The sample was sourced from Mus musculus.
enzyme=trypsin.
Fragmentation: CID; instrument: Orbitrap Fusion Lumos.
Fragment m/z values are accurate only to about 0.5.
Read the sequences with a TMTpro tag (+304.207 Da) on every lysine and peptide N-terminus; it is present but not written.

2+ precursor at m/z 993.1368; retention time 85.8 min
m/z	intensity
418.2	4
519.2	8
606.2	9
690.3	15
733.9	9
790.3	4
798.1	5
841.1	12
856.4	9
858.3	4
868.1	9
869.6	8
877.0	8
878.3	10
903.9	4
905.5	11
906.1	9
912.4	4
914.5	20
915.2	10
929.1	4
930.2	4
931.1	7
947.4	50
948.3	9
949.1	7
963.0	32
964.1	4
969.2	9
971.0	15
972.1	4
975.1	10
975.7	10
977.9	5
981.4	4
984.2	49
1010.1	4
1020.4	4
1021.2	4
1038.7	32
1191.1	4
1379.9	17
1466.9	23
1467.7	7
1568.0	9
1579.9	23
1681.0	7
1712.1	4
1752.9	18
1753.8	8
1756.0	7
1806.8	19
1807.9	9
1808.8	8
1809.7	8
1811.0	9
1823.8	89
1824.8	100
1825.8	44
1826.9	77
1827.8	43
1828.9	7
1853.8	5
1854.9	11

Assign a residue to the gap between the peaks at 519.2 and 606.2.
Observed 87.0, residue mass 87.0, matched to serine (S).

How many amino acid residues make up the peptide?
The peptide has 10 residues.

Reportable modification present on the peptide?
No, none to report.

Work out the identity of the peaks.
ion	m/z
y4	418.2
y6 +PK	947.4
y7 +K	1379.9
y7++	690.3
y8 +S	1466.9
y8++	733.9
y9 +I	1579.9
b2 +TI	519.2
b3 +S	606.2
b4 +K	1038.7
b6 +PK	1568.0
b8 +GS	1712.1
b9 +V	1811.0
b9++	906.1
precursor-H2O++	984.2
y6 13C	948.3

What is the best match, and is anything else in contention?
* TISKPKGSVR, 0.99

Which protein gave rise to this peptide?
Immunoglobulin heavy constant gamma 2A (Ighg2a, P01865), residues 217 to 226; number of other genes with the same peptide: 2.

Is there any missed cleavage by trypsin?
The missed-cleavage count is 1, with no cut after K6.

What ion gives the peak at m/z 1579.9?
The peak at m/z 1579.9 is assigned to y9, which represents the last 9 residues (ISKPKGSVR), charge 1+.